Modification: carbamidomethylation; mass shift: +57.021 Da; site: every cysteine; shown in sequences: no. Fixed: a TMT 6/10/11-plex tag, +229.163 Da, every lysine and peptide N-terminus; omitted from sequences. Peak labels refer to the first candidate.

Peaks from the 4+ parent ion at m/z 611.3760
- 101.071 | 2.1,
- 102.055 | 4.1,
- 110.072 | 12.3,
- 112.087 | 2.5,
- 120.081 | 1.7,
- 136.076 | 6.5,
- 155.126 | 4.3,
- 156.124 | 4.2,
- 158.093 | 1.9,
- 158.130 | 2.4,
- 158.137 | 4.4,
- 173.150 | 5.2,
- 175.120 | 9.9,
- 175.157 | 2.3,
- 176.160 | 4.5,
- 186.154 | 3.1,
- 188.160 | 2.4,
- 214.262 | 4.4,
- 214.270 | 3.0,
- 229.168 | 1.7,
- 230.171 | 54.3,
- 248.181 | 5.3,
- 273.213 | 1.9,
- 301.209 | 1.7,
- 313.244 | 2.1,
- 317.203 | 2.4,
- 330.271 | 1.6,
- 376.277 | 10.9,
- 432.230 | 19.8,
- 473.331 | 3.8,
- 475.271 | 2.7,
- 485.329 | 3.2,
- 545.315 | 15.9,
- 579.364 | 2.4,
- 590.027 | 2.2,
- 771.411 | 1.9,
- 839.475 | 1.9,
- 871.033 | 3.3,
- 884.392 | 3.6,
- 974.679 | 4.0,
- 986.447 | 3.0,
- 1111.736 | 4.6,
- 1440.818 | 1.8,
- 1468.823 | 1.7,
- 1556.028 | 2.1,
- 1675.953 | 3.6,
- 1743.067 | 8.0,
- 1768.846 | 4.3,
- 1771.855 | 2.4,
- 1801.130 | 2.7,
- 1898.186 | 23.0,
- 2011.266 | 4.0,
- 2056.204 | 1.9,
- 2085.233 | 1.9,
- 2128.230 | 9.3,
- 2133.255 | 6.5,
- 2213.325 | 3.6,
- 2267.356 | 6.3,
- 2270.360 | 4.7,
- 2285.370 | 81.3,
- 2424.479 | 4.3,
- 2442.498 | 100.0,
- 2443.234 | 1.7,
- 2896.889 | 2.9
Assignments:
mz,ion
376.277,y_1+ +K
974.679,y_4+ +LQK
1111.736,y_5+ +H
1556.028,y_7+ +SK
1801.130,y_10+ +SGT
1898.186,y_11+ +P
2011.266,y_12+ +I
317.203,b_1+ +S
432.230,b_2+ +D
545.315,b_3+ +I
1468.823,b_10+
1440.818,a_10+
2442.498,prec+
101.071,immonium Q
110.072,immonium H
230.171,tag ion
Proposed sequence: SDIPSGTSKHLQKK - firm, 99%
Mods: only the fixed ones | Theoretical neutral mass: 2441.4777 Da | Intensity explained: 51% | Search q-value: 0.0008 | Protein: Ubiquitin carboxyl-terminal hydrolase 16 (USP16, Q9Y5T5) | Location: 429-442 | Protein's organism: Homo sapiens | Measured neutral mass: 2441.475 Da

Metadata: Organism(s): Homo sapiens. Experimental condition: strain: iPSC line with NKX2-1 GFP and SFTPC tdTomato reporters; material: iPSC-derived alveolar epithelial type 2 cells; genotype: doxycycline-inducible KRAS G12D in AAVS1; extract: whole proteome; tmt mix: doxycycline vs vehicle. Cleaved with trypsin. The mass spectrometer was Q Exactive HF-X. Fragment peaks have been charge-reduced to 1+ wherever their charge could be determined.